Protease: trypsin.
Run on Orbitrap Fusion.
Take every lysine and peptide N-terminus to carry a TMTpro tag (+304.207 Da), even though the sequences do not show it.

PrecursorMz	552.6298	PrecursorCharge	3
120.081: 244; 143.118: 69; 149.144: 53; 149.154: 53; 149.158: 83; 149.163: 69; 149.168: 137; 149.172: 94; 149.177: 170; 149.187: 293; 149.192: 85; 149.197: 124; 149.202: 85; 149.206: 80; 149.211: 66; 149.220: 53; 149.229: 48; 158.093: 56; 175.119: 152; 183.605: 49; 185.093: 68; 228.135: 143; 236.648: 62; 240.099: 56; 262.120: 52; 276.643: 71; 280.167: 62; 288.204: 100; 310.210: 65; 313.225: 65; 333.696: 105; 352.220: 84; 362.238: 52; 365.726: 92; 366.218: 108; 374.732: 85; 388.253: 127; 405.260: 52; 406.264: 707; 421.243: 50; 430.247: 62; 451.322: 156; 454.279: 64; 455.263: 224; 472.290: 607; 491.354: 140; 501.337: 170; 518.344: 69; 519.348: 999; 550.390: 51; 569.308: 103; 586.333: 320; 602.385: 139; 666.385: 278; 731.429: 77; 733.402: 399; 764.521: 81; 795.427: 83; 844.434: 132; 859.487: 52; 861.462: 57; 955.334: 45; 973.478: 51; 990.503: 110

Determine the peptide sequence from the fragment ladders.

A precursor at m/z 552.6298 with charge 3+ means a neutral mass of 1654.868 Da.

y ladder from the C-terminus, baseline water + proton = 19.018:
y1 175.119: +156.101 = R
y2 288.204: +113.085 = L/I
y4 472.290: +184.086 = a gap consistent with P + S
y5 586.333: +114.043 = N
y6 733.402: +147.069 = F
y7 861.462: +128.060 = Q
y8 990.503: +129.041 = E
The gap from the last y ion to the whole peptide (MH+) is 665.37, which corresponds to unidentified residues

b-ion series, N-terminus onward, starting at 1.007 (a proton):
b1 406.264: +405.257 = T with the terminal +304.21
b2 519.348: +113.084 = L/I
b3 666.385: +147.037 = M(+15.99)
b4 795.427: +129.042 = E

So far the sequence reads TLM[Oxidation]EQFN[184.086]LR, with masses in place of the unread parts. Mass does not tell L from I, so L stands for either.

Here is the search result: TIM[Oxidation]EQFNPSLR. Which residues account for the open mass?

184.086 = PS (calculated 184.085)
The whole peptide comes to 1654.867 Da, against 1654.868 measured.

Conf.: 99%
What each peak is: 120.081 [imm. F], 158.093 [y1-NH3], 175.119 [y1], 185.093 [internal PS], 228.135 [y4-NH3^2], 236.648 [y4^2], 262.120 [internal FN], 288.204 [y2], 406.264 [b1], 454.279 [y4-H2O], 455.263 [y4-NH3], 472.290 [y4], 491.354 [a2], 501.337 [b2-H2O], 519.348 [b2], 569.308 [y5-NH3], 586.333 [y5], 602.385 [b3-CH4SO], 666.385 [b3], 731.429 [b4-CH4SO], 733.402 [y6], 795.427 [b4], 844.434 [y7-NH3], 859.487 [b5-CH4SO], 861.462 [y7], 973.478 [y8-NH3], 990.503 [y8]